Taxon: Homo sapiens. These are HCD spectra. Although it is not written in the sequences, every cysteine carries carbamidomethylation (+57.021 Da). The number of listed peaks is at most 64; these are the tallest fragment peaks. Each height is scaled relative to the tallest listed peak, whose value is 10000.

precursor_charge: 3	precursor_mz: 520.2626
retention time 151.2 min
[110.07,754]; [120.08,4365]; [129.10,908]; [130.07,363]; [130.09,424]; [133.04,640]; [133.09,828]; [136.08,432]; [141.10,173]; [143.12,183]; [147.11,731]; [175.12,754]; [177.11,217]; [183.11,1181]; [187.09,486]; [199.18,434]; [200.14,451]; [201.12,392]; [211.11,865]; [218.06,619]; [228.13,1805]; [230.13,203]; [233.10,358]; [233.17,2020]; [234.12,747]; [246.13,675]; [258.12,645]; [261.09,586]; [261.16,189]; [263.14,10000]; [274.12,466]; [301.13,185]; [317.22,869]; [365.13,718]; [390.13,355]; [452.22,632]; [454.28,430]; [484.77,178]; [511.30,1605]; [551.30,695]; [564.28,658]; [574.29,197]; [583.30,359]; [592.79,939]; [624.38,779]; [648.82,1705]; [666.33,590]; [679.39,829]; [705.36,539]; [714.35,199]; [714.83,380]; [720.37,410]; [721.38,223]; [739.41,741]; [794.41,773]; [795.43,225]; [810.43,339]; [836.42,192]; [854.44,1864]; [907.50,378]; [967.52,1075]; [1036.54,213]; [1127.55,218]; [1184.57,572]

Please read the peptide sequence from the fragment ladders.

The 3+ precursor ion, m/z 520.2626, has neutral mass 1557.766 Da.

y series (read from the C-terminus; start 19.018, water plus a proton):
y1 147.11: +128.09 = K
y3 317.22: +170.11 = possibly A + V, or G + L/I
y4 454.28: +137.06 = H
y5 511.30: +57.02 = G
y6 624.38: +113.08 = L/I
y7 739.41: +115.03 = D
y8 854.44: +115.03 = D
y9 967.52: +113.08 = L/I
y10 1127.55: +160.03 = C(+57.02)
y11 1184.57: +57.02 = G
Last y ion to MH+: 374.20 = unidentified residues

Putting the steps together: {374.20}GCLDDLGH{170.11}K. This is not a full sequence. L stands for leucine or isoleucine, which have the same mass.

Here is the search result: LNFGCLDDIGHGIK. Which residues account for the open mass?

374.20 Da is LNF, whose residues add up to 374.195.
170.11 Da is GI, whose residues add up to 170.106.
The peptide's calculated mass is 1557.761 Da.

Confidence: very strong, 99%
Labelled peaks:
* 120.08 = imm(F)
* 854.44 = y8
* 228.13 = b2
* 511.30 = y5
* 967.52 = y9
* 592.79 = y11++
* 129.10 = y1-H2O
* 317.22 = y3
* 211.11 = b2-NH3
* 624.38 = y6
* 110.07 = imm(H)
* 739.41 = y7
* 147.11 = y1
* 365.13 = int. FGC
* 564.28 = y10++
* 133.04 = imm(C(cam))
* 666.33 = y12++
* 1184.57 = y11
* 200.14 = a2
* 454.28 = y4
* 130.09 = y1-NH3
* 714.83 = y13-NH3++
* 1127.55 = y10
* 836.42 = y8-H2O